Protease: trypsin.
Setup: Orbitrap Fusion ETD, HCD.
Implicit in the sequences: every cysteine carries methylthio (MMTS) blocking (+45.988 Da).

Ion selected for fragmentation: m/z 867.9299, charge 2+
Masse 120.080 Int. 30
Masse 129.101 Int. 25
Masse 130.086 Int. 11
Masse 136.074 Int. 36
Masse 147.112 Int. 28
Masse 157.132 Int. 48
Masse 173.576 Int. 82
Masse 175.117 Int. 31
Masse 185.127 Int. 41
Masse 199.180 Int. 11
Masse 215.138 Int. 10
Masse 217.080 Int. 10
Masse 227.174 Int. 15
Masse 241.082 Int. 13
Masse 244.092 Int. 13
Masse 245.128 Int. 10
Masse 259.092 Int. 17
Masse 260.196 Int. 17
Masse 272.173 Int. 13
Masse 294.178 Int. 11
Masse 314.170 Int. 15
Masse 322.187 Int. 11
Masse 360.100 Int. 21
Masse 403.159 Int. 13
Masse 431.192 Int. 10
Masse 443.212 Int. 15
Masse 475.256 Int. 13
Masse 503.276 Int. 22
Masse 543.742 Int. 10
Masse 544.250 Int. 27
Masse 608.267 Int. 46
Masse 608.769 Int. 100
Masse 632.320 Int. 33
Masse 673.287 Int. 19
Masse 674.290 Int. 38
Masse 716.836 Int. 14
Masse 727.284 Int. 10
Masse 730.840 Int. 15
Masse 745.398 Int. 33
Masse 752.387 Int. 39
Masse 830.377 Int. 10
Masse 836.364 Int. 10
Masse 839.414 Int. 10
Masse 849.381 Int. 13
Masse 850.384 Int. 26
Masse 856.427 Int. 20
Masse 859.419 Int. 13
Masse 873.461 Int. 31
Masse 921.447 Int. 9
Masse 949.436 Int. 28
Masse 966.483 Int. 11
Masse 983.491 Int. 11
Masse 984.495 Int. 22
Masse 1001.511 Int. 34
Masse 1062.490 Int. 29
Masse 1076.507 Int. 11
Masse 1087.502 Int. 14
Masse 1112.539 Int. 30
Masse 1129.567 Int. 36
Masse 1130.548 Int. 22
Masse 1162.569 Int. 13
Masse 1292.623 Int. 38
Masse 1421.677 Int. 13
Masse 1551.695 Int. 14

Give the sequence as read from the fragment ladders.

The precursor has m/z 867.9299 and charge 2+, which gives a neutral mass of 1733.845 Da.

Take water plus a proton (19.018) as the start and read the y series from the C-terminus:
y1 147.112: +128.094 = K
y2 260.196: +113.084 = L/I
y4 503.276: +243.080 = a gap that may be D + Q, or E + N (this step gives no order)
y5 632.320: +129.044 = E
y6 745.398: +113.078 = L/I
y7 873.461: +128.063 = Q
y8 1001.511: +128.050 = Q
y9 1129.567: +128.056 = Q
y10 1292.623: +163.056 = Y
y11 1421.677: +129.054 = E
The whole peptide (MH+) lies 313.18 above the last y ion, matching a gap, not read here

Here is the b series, read from the N-terminus and starting from a proton (1.007):
b2 185.127: +184.120 = a gap that may be A + L/I (this step gives no order)
b3 314.170: +129.043 = E
b4 443.212: +129.042 = E

Together the steps give <184.120>EEYQQQLE<243.080>LK, with each open stretch written as its mass. L = Leu or Ile.

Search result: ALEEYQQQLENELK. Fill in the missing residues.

AL accounts for the 184.120 gap (calc. 184.121).
NE accounts for the 243.080 gap (calc. 243.086).
Whole peptide: calculated 1733.847 Da, measured 1733.845.

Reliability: confident
Marked peaks: 129.10 (y1-H2O); 130.09 (y1-NH3); 136.07 (imm Y); 147.11 (y1); 157.13 (a2); 185.13 (b2); 260.20 (y2); 314.17 (b3); 443.21 (b4); 503.28 (y4); 632.32 (y5); 745.40 (y6); 856.43 (y7-NH3); 859.42 (precursor-NH3++); 873.46 (y7); 983.49 (y8-H2O); 984.50 (y8-NH3); 1001.51 (y8); 1112.54 (y9-NH3); 1129.57 (y9); 1292.62 (y10); 1421.68 (y11)